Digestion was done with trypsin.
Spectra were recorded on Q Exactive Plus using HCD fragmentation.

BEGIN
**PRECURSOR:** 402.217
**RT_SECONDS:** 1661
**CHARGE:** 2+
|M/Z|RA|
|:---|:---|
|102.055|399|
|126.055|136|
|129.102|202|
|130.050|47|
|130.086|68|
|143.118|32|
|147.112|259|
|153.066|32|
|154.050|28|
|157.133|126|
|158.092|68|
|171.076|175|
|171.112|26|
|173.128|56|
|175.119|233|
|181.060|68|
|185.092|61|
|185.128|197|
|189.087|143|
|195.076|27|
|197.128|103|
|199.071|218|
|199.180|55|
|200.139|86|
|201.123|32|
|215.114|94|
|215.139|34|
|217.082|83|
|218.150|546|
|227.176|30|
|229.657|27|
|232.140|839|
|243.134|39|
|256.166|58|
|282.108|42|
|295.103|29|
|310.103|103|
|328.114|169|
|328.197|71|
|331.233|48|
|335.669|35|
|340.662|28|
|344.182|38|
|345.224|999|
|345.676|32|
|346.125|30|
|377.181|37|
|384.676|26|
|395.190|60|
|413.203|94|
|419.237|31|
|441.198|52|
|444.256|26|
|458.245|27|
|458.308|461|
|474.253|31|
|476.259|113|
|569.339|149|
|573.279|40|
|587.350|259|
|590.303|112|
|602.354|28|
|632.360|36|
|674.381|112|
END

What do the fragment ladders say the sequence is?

Since the precursor at m/z 402.217 has charge 2+, its neutral mass is 802.419 Da.

y-ion series, C-terminus onward, starting at 19.018 (water plus a proton):
y1 175.119: +156.101 = R
y2 232.140: +57.021 = G
y3 345.224: +113.084 = L/I
y4 458.308: +113.084 = L/I
y5 587.350: +129.042 = E
y6 674.381: +87.031 = S
The gap from the last y ion to the whole peptide (MH+) is 129.05, which corresponds to E

b ions, from the N-terminus, starting at a proton (1.007):
b2 217.082: +216.075 = possibly D + T, or E + S
b3 346.125: +129.043 = E

The peptide ESEILGR is the match, with a theoretical mass of 802.418 Da. Note that the steps do not separate L from I.

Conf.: 99%
Annotated peaks:
  102.055 a1
  143.118 internal LG-28
  158.092 y1-17
  171.112 internal LG
  175.119 y1
  189.087 a2
  199.071 b2-18
  199.180 internal IL-28
  215.114 y2-17
  215.139 internal EI-28
  217.082 b2
  227.176 internal IL
  229.657 y4(2+)
  232.140 y2
  243.134 internal EI
  328.114 b3-18
  328.197 y3-17
  345.224 y3
  346.125 b3
  441.198 b4-18
  458.308 y4
  569.339 y5-18
  587.350 y5
  674.381 y6